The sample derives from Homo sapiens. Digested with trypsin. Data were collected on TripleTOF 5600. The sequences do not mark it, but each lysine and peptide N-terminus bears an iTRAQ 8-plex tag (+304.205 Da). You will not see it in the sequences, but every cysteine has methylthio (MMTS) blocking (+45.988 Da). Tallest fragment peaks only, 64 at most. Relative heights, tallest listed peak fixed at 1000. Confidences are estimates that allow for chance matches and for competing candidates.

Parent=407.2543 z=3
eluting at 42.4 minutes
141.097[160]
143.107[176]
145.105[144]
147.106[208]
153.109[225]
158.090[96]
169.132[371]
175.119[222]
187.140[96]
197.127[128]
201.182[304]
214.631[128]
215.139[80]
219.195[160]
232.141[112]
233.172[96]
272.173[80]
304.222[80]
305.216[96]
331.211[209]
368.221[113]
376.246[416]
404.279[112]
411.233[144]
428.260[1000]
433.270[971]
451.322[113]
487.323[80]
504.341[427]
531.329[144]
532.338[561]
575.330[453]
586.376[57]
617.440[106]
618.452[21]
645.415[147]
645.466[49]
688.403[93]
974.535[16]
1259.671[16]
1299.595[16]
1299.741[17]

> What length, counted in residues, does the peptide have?
9 residues in total.

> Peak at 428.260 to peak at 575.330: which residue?
That is a gap of 147.070, so it matches phenylalanine (F) (residue mass 147.068).

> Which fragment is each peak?
y1 +R (175.12), y2 +G (232.14), y3 +V (331.21), y4 +P (428.26), y4²⁺ (214.63), y5 +F (575.33), y6 +I (688.40), b1 +A (376.25), b2 +G (433.27), b3 +V (532.34), b4 +I (645.42), y1-NH3 (158.09), y4-NH3 (411.23), a3 (504.34), internal-PV-CO (169.13), internal-PV (197.13)

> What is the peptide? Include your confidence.
AGVIFPVGR (confidence 0.99)

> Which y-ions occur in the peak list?
y1, y2, y3, y4, y5 and y6.

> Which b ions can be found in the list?
b1, b2, b3 and b4.